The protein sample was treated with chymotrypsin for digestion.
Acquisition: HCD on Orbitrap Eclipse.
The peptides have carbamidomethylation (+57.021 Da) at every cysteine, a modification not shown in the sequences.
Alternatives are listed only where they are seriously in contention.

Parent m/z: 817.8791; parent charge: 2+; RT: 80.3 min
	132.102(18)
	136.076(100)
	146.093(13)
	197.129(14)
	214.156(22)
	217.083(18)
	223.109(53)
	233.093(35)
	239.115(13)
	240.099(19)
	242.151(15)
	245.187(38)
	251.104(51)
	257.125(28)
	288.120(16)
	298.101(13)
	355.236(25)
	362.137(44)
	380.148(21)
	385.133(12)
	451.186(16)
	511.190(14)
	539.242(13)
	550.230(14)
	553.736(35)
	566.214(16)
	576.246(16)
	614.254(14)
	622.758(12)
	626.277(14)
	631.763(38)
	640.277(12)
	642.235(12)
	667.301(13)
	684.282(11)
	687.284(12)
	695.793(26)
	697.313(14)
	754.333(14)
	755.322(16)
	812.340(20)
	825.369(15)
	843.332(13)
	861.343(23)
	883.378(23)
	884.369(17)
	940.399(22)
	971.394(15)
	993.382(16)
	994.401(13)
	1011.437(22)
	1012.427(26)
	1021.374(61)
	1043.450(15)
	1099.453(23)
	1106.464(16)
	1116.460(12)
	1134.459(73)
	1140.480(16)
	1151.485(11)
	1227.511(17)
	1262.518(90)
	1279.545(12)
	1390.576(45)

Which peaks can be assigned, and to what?
immonium Y 136.076, b11 1262.518, b10 1134.459, b9 1021.374, a2 223.109, b2 251.104, b12 1390.576, b3-H2O 362.137, b11^2+ 631.763, y2 245.187, b2-H2O 233.093, internal-QQ 257.125, b12^2+ 695.793, y3-H2O 355.236, b8 861.343, internal-IQ-CO 214.156, b3 380.148, internal-SE 217.083, y1 132.102, internal-SEA 288.120, a10 1106.464, a9 993.382, b4 451.186, b5 566.214, internal-IQ 242.151, b9^2+ 511.190, internal-HC 298.101, internal-HCIQ 539.242, b8-H2O 843.332, internal-SHC 385.133, b12-NH3^2+ 687.284, b11-H2O^2+ 622.758

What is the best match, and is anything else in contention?
YSEADASHCIQQIL (near certain)